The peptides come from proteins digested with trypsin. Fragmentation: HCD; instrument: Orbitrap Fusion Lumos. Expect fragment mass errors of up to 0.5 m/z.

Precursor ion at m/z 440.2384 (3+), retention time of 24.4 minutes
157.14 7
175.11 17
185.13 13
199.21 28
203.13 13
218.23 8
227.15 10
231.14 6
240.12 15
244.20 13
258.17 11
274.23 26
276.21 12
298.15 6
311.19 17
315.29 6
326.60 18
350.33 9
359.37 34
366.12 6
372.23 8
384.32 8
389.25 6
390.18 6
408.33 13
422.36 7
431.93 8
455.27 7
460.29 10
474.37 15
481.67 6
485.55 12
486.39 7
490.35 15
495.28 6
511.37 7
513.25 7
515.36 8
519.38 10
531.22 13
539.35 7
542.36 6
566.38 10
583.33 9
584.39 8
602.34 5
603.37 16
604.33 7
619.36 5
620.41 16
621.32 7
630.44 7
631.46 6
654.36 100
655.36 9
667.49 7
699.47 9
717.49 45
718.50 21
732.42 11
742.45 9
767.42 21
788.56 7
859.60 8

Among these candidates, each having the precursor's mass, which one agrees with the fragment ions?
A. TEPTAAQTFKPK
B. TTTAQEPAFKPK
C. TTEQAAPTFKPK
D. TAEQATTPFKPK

C, which is TTEQAAPTFKPK.

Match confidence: confident, 99%
What each peak is: [(717.49, "y6"), (359.37, "y6++"), (718.50, "y6 13C"), (175.11, "a2"), (620.41, "y5"), (603.37, "y5-NH3"), (240.12, "y6+++"), (474.37, "b9++"), (244.20, "y2"), (531.22, "b5"), (185.13, "b2-H2O"), (203.13, "b2"), (519.38, "y4"), (460.29, "b4"), (227.15, "y2-NH3"), (350.33, "b7++ or y6-H2O++"), (699.47, "b7 or y6-H2O"), (372.23, "y3"), (859.60, "y8"), (621.32, "y5 13C"), (604.33, "y5-NH3 13C"), (788.56, "y7"), (513.25, "b5-H2O"), (602.34, "b6")]